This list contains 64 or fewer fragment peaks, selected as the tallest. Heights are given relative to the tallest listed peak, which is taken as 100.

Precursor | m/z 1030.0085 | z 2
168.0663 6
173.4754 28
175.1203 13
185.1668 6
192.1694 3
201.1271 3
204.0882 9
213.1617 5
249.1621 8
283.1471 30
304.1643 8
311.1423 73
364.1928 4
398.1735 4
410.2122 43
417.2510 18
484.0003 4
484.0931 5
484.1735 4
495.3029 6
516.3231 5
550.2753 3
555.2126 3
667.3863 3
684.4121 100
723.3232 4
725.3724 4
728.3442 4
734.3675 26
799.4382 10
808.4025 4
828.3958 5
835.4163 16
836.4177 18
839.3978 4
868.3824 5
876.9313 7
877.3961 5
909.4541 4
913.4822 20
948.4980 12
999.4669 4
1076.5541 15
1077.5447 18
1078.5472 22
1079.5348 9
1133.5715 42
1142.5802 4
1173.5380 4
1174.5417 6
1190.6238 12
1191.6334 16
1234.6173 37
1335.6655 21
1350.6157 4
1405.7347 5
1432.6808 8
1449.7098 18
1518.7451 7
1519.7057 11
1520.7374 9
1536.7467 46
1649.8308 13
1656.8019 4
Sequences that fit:
1. YFVISNTTGYNDPAVLER - 99%
Calculated mass: 2058.0058 Da | Precursor mass error: -1.6 ppm | Explained intensity: 66% | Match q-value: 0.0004 | Observed mass: 2058.002 Da
Labelled peaks: 175.1203: y1+, 185.1668: int VI-CO, 201.1271: int IS, 213.1617: int VI, 283.1471: a2+, 304.1643: y2+, 311.1423: b2+, 398.1735: int NDPA, 410.2122: b3+, 417.2510: y3+, 516.3231: y4+, 667.3863: y6-NH3+, 684.4121: y6+, 799.4382: y7+, 808.4025: b7-NH3+, 909.4541: b8-NH3+, 913.4822: y8+, 948.4980: y17++, 1076.5541: y9+, 1133.5715: y10+, 1234.6173: y11+, 1335.6655: y12+, 1432.6808: y13-NH3+, 1449.7098: y13+, 1518.7451: y14-H2O+, 1519.7057: y14-NH3+, 1536.7467: y14+, 1649.8308: y15+

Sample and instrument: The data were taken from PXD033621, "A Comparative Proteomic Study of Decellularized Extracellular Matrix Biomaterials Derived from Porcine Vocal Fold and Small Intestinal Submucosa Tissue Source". The sample was taken from Sus scrofa. The sample: material: small intestinal submucosa; treatment: decellularized (commercial). For digestion, trypsin was used. The measurements were made on Orbitrap Fusion.